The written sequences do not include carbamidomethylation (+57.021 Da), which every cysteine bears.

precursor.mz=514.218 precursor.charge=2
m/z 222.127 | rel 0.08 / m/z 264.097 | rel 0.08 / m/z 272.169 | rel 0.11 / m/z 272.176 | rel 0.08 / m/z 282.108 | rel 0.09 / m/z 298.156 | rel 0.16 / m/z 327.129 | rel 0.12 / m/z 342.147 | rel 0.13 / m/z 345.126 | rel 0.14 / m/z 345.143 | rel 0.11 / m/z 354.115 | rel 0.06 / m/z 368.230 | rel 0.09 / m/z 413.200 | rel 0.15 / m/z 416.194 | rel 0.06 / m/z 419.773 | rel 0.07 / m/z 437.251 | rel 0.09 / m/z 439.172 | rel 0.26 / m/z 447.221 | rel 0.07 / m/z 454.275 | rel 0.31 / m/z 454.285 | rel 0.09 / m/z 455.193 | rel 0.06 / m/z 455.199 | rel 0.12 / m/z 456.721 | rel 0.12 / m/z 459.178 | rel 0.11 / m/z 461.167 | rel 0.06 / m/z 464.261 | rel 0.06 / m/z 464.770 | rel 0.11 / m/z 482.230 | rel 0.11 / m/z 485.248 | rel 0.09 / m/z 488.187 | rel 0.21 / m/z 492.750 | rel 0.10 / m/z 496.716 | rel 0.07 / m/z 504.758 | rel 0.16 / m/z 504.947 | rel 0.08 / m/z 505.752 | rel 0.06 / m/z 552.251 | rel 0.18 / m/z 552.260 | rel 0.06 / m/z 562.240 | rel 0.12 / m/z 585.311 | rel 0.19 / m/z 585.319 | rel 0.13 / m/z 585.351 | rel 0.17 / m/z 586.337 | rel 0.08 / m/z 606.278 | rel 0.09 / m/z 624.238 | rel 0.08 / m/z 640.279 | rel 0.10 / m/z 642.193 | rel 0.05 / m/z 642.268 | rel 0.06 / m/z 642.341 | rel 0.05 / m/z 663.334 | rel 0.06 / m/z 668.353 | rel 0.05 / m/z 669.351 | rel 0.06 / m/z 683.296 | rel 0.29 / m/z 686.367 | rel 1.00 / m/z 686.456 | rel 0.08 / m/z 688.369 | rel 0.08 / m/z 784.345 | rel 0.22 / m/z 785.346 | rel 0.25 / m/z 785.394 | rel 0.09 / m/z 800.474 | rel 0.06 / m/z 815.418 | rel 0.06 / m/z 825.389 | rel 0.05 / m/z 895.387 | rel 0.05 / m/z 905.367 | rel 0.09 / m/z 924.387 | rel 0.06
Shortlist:
- NETMLS[Phospho]PR (confidence 99%)
Modified residues: phosphorylation on S6; Intensity explained: 38%; From protein: Retinoblastoma-like protein 2 (RBL2, Q08999); Protein positions: 1063-1070; Neutral mass: 1026.421 Da; Order not fixed by the main ion series: N1-E2, P7-R8
Annotated peaks:
y2: 272.169
b3-H2O: 327.129
y5(2+): 342.147
b3: 345.143
y3: 439.172
y4-H3PO4: 454.275
y4: 552.251
y5-H3PO4: 585.319
y5: 683.296
y6-H3PO4: 686.367
y6: 784.345
y7-H3PO4: 815.418
y7-H2O: 895.387

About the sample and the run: Sample species: Homo sapiens. Experimental condition: strain: HEK293T; material: cell lysate; extract: TiO2 phosphopeptide enrichment. Peptides were produced with trypsin as the protease.